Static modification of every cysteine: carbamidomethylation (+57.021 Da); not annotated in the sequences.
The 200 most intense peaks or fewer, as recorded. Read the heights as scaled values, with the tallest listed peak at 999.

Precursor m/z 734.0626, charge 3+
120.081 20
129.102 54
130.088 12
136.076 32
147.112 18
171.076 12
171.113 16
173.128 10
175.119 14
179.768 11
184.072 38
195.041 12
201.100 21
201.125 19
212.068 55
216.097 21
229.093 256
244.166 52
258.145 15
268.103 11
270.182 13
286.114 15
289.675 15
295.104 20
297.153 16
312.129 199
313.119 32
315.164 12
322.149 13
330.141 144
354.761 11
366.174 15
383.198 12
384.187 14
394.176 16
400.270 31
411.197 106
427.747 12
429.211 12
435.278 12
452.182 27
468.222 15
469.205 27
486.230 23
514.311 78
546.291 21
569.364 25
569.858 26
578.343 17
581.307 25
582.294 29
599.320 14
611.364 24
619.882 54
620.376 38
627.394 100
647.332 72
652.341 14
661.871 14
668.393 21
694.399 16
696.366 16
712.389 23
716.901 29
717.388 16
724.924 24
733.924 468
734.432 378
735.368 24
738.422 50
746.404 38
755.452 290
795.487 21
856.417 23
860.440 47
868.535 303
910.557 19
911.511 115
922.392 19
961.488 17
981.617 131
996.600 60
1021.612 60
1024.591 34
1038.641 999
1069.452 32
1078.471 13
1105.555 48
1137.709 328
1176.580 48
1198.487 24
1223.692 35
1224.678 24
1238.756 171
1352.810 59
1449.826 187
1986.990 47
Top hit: KAGIAHLYGIAGSTNVTGDQVK
Estimated confidence: 0.90
Also possible: nothing close
Matched intensity: 11%
Backbone bonds with an ion: 11 of 21
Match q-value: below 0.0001
Protein match: Fructose-1,6-bisphosphatase 1 (FBP1, P09467)
Species: Homo sapiens
Order not shown by the fragments: K1-H6, L7-Y8, G12-S13, G18-V21
Assigned peaks: 911.511 b9 | 647.332 y6 | 996.600 a10 | 129.102 y1-H2O | 1105.555 y11 | 1176.580 y12 | 860.440 y8 | 746.404 y7 | 1024.591 b10 | 136.076 immonium Y | 546.291 y5 | 147.112 y1 | 961.488 y9 | 578.343 b6 | 289.675 b6^2 | 661.871 b14-H2O^2 | 130.088 y1-NH3 | 315.164 y6-H2O^2 | 427.747 b8^2
Looks chimeric with: NNTVGLIQLNRPK (2+), giving 229.093 b2 | 244.166 y2 | 330.141 b3 | 429.211 b4 | 486.230 b5 | 514.311 y4 | 627.394 y5 | 755.452 y6 | 868.535 y7 | 981.617 y8 | 1038.641 y9 | 1137.709 y10 | 1238.756 y11

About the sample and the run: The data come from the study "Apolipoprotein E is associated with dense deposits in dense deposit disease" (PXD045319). Sample organism: Homo sapiens. Conditions of this sample: material: laser-microdissected glomeruli (FFPE kidney biopsy). Digestion enzyme: trypsin.